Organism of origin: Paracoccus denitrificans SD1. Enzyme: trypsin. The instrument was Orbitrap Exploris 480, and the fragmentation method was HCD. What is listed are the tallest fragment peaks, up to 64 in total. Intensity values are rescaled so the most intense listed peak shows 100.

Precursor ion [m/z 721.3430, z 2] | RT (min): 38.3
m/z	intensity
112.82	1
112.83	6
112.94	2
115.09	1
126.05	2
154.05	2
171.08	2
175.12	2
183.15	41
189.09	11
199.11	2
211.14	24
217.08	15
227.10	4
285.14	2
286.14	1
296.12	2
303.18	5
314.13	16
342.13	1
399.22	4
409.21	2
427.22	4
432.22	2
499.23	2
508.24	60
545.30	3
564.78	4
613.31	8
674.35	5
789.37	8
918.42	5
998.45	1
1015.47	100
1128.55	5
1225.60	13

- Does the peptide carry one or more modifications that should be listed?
  No modification to report.

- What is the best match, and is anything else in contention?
  #1 SEPLPEDELEQR | secure, 99%

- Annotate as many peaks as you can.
  175.12 -> y1+ | 183.15 -> internal-PL-CO | 189.09 -> a2+ | 199.11 -> internal-EP-CO | 211.14 -> internal-PL | 217.08 -> b2+ | 227.10 -> internal-EP | 286.14 -> a3+ | 296.12 -> b3-H2O+ | 303.18 -> y2+ | 314.13 -> b3+ | 342.13 -> internal-PED | 399.22 -> a4+ | 409.21 -> b4-H2O+ | 427.22 -> b4+ | 432.22 -> y3+ | 499.23 -> y8-H2O++ | 508.24 -> y8++ | 545.30 -> y4+ | 564.78 -> y9++ | 613.31 -> y10++ | 674.35 -> y5+ | 789.37 -> y6+ | 918.42 -> y7+ | 998.45 -> y8-NH3+ | 1015.47 -> y8+ | 1128.55 -> y9+ | 1225.60 -> y10+

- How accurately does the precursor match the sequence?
  Compared with the calculated m/z (721.3439), the error amounts to -1.3 ppm.